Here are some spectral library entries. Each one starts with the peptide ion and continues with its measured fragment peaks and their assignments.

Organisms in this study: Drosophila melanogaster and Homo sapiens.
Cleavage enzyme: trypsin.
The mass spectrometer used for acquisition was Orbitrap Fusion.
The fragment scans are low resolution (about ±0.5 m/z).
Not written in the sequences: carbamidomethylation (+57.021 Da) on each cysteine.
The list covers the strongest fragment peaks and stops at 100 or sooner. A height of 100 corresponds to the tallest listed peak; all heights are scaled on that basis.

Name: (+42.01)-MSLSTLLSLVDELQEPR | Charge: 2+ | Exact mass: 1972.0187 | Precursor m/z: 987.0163
          m/z    norm. int.           ion
-----------------------------------------
        115.2          19.0
        136.0          14.2
        146.2          16.6
        154.6          13.0
        173.1          17.3
        175.1          30.5           y1+
        183.1          16.3
        201.1          13.7
        208.9          13.1
        212.1          14.3
        231.0          23.3
        232.1          20.7
        241.9          13.5
        246.1          33.5
        265.4          16.8
        272.1          66.8           y2+
        273.0          23.4
        289.1          16.7
        320.1          17.9
        328.0          19.9
        342.9          34.5
        356.0          39.5       b3-H2O+
        373.8         100.0           b3+
        383.1          15.1       y3-H2O+
        401.1          43.1           y3+
        402.1          17.2
        442.0          17.0
        456.0          13.4
        461.1          79.3           b4+
        469.6          61.6
        489.1          22.9
        510.9          17.5
        517.2          19.4
        526.1          37.0
        527.0          48.5
        529.1          40.3           y4+
        544.2          61.5       b5-H2O+
        545.4          33.6
        551.1          22.6
        555.3          12.9
        559.0          24.3
        573.2          17.7
        578.3          13.6
        608.2          18.5
        620.1          22.8
        629.1          15.7
        637.5          13.5
        645.5          23.3
        650.3          27.7
        657.1          87.8       b6-H2O+
        658.0          44.9 b6-H2O+ isotope
        664.1          15.4
        675.5          24.4
        676.3          41.0
        684.1          17.3
        690.5          14.1
        697.0          20.7
        714.7          14.7
        740.0          19.6
        741.3          30.9
        751.5          27.5
        759.3          16.3
        763.8          20.8
        766.7          20.3
        771.3          23.4           y6+
        772.1          31.7
        775.5          18.1
        783.3          18.3
        786.6          21.6
        788.1          68.0           b7+
        797.5          17.5
        800.1          12.8
        831.1          15.7
        845.9          24.4
        857.4          15.1
        874.1          21.0
        886.1          16.7           y7+
        887.2          41.0
        901.3          28.2
        932.2          20.7
        934.7          31.0
        946.5          28.9
        971.7          24.0
        978.3          31.3    prec-H2O++
       1008.2          18.0
       1008.9          15.9
       1059.9          21.1
       1077.3          18.7
       1078.3          14.8
       1082.2          18.3
       1087.4          21.0          b10+
       1098.9          21.5
       1123.4          15.1
       1132.2          15.9
       1146.2          13.8
       1148.2          18.6
       1185.4          23.9          y10+
       1186.3          40.9
       1299.4          18.3
       1342.5          19.5
ID confidence: 99%

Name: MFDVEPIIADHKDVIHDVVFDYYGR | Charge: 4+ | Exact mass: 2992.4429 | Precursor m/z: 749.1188
          m/z    norm. int.           ion
-----------------------------------------
        120.1          19.0        imm(F)
        129.1           7.0
        132.1           4.8
        136.1           6.5        imm(Y)
        175.1           5.8           y1+
        183.1          16.3
        187.1          25.3
        199.1           7.0
        201.1           8.6
        206.1          22.5
        211.2           9.7
        215.1          18.8       y2-NH3+
        229.1           7.4
        251.1          89.2           a2+
        252.0          16.9
        253.0           8.0
        263.1          12.9
        279.1          18.2           b2+
        324.2           7.2
        344.1           8.5
        362.1           7.5
        394.1          25.3           b3+
        395.1          10.2
        465.2           5.5           a4+
        491.2           7.7
        510.1           5.2
        527.3           4.7
        558.2          18.1           y4+
        559.1           6.9   y4+ isotope
        593.3           5.1
        619.2           5.2
        620.4           9.8
        622.2           9.6           b5+
        635.8          27.1         y10++
        667.3           5.1
        669.6           6.7
        673.2           8.6           y5+
        675.8           7.8
        677.8          10.2
        678.8           5.8
        689.4           6.2
        692.4           4.8
        719.4           5.3
        721.5          10.0        y18+++
        727.4           9.9
        733.1           6.6
        737.7           6.4
        740.3           6.2
        742.4           8.2
        744.5           5.9
        759.2           5.3
        772.5           4.6
        776.5           8.5
        777.4           8.6
        783.3           6.7
        786.2           5.4
        791.6         100.0        y20+++
        792.5          23.4
        799.5           4.7         y13++
        820.3          18.8           y6+
        821.3          14.7
        822.9           6.8
        828.5          21.7
        829.1          18.9
        832.5           6.2           b7+
        834.5          17.3
        835.1           6.7
        842.0           4.7
        849.4           6.1
        850.5           6.4
        863.6           9.6         y14++
        867.6          15.6
        876.4           6.9
        890.3           7.4
        905.8          50.0        y23+++
        906.7          12.6
        916.4           4.8
        919.3          23.1           y7+
        920.3           9.8   y7+ isotope
        931.7          11.2
        932.4          25.0         y15++
        952.2           5.5
        955.1          23.5
        955.9           5.6
        989.6          18.8         y16++
        990.5           7.6
       1015.6           5.4
       1018.4          11.9           y8+
       1019.4           7.8   y8+ isotope
       1020.5           5.2
       1025.1          24.9         y17++
       1025.9          11.7
       1081.7          24.3         y18++
       1082.5          11.1
       1133.3          14.6           y9+
       1134.4          12.7   y9+ isotope
       1135.3           5.4
       1138.2          11.2         y19++
       1186.8          32.8         y20++
       1187.7          20.6
ID confidence: 99%